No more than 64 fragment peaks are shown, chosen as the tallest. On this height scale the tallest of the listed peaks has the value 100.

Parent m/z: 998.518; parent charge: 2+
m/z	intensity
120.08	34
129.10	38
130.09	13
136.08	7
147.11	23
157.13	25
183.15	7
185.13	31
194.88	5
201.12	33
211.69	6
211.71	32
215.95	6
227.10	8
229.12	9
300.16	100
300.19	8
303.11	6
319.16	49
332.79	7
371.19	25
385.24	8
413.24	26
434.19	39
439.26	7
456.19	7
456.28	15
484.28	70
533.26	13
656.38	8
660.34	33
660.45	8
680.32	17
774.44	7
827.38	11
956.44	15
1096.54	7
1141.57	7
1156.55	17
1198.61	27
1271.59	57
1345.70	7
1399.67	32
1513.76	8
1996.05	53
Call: ALDIAIKDSIEFFVDGDK
ID confidence: 0.99
PTMs: none; Formula: C91H142N20O30; Bond coverage: 14 of 17; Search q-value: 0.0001; Order not fixed by the main ion series: A1-L2, S9-I10, G16-D17
Fragment matches: y1 147.11, y3 319.16, y4 434.19, y5 533.26, y6 680.32, y7 827.38, y8 956.44, y10 1156.55, y11 1271.59, y12 1399.67, b2 185.13, b3 300.16, b4 413.24, b5 484.28, y1-H2O 129.10, y1-NH3 130.09, a2 157.13, a4 385.24, a5 456.28, internal-SI 201.12, internal-LD 229.12, immonium F 120.08

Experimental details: The sample was taken from Bacillus subtilis subsp. subtilis str. 168. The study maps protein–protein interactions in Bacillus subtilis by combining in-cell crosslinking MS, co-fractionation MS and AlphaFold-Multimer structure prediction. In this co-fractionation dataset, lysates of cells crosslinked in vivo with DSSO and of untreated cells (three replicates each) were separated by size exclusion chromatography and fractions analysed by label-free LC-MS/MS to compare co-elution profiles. Proteolysis: trypsin. Tandem mass spectra were obtained on Q Exactive.